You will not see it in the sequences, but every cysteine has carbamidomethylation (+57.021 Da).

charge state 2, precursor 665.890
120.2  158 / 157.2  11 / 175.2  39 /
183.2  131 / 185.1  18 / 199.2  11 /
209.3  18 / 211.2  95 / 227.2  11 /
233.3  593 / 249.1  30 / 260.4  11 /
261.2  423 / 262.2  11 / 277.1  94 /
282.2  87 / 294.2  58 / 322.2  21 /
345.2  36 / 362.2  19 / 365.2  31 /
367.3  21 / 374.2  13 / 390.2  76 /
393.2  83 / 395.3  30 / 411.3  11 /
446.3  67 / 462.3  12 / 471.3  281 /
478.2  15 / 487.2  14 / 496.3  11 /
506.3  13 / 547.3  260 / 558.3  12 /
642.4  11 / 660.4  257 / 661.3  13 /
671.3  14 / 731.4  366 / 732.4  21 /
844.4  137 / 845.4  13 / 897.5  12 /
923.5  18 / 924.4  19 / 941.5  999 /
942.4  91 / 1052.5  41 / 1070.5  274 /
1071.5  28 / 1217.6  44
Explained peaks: 175.2 (y1 +R), 345.2 (y3 +GI), 446.3 (y4 +T), 547.3 (y5 +T), 660.4 (y6 +L), 731.4 (y7 +A), 844.4 (y8 +L), 941.5 (y9 +P), 471.3 (y9++), 1070.5 (y10 +E), 1217.6 (y11 +F), 261.2 (b2 +IF), 390.2 (b3 +E), 1052.5 (y10-H2O), 233.3 (a2), 120.2 (imm. F), 661.3 (y6 M+1), 732.4 (y7 M+1), 845.4 (y8 M+1), 942.4 (y9 M+1), 1071.5 (y10 M+1)
Best candidate: IFEPLALTTGIR - 99%
Mods: none | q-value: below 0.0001 | Order taken from the database: G10-I11

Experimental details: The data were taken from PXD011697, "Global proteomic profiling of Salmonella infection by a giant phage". The sample comes from Salmonella phage SPN3US. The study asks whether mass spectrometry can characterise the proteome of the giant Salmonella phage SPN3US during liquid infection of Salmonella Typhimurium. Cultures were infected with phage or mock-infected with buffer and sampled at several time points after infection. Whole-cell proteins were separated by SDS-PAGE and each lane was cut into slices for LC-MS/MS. Sample details: material: cells; medium: M9CA medium with glucose. Proteolytic enzyme: trypsin. The spectra were recorded on Orbitrap Fusion Lumos. MS2 resolution: low (0.5 m/z tolerance).